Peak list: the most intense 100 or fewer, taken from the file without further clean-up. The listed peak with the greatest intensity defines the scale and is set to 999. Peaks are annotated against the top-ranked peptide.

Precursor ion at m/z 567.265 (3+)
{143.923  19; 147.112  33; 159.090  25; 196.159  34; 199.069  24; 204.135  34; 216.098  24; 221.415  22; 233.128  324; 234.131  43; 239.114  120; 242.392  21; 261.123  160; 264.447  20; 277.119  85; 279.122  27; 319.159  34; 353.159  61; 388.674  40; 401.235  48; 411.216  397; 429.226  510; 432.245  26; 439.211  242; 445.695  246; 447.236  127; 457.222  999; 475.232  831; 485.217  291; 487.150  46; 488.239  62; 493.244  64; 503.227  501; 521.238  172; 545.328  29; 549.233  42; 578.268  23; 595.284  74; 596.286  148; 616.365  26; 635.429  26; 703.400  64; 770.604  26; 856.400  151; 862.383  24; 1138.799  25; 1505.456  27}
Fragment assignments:
  147.11 y1
  199.07 b2-17
  204.14 y2
  216.10 b2
  319.16 y3
  432.25 y4
  545.33 y5
  616.37 y6
  703.40 y7
Peptide: SQENEDFFSALIDGK
Chance of being right: 90%
Modified residues: none; Formula: C74H110N18O28; Monoisotopic mass: 1698.7737 Da; Backbone bonds with an ion: 8 of 14; Protein's organism: Caenorhabditis elegans; Measured neutral mass: 1698.773 Da

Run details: Species sampled: Caenorhabditis elegans. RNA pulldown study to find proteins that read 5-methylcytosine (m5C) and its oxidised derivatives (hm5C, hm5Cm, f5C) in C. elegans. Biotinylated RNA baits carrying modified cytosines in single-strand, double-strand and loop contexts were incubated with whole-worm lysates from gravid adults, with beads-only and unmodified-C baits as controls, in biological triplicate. The sample: material: whole worm lysate, RNA bait pulldown; time: gravid adult; medium: NGM plates with E. coli HB101. Peptides were produced with trypsin as the protease. Analysis was carried out on Q Exactive. Fragment peaks have been charge-reduced to 1+ wherever their charge could be determined.